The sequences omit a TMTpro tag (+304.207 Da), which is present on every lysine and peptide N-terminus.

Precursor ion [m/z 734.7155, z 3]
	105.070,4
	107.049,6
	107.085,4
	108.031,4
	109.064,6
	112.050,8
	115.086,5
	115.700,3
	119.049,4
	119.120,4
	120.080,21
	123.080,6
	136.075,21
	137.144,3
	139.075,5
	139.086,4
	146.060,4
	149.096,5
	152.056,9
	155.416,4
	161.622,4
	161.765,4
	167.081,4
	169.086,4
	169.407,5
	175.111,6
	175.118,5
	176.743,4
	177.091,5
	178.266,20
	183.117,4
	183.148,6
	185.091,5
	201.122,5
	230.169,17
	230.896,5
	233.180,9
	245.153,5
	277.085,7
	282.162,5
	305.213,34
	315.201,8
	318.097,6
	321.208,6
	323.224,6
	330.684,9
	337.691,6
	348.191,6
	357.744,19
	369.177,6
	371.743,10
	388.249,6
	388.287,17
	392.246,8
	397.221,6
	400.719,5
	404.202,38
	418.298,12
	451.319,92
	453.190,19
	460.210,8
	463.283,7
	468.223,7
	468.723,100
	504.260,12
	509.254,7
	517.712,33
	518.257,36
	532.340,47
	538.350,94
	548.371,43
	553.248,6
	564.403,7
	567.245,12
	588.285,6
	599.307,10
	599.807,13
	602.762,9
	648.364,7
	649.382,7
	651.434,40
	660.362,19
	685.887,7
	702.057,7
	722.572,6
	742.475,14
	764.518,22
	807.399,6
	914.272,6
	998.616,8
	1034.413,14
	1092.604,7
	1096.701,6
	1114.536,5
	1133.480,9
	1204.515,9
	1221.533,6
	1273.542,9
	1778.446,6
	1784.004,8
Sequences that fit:
1. SAS[+79.9663]QM[+15.9949]EVASFLLSK 0.95
Modifications: phosphorylation on S3 and oxidation on M5
Molecular formula: C81[13C]14H159N18[15N]4O32PS
Calculated monoisotopic mass: 2201.1300 Da
Neutral mass: 2201.125 Da
Fragment matches: 451.32 y1, 538.35 y2, 651.43 y3, 764.52 y4, 998.62 y6, 649.38 y9++, 392.25 b1, 463.28 b2, 1034.41 b6, 1133.48 b7, 1204.52 b8, 660.36 b4-H3PO4, 807.40 b5-H3PO4, 1273.54 b9-H2O, 702.06 precursor-H3PO4+++, 348.19 SFL internal, 120.08 imm F, 305.21 whole tag

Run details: Experimental condition: fraction: 1. Protease for the digest: trypsin. Which fragmentation method? HCD.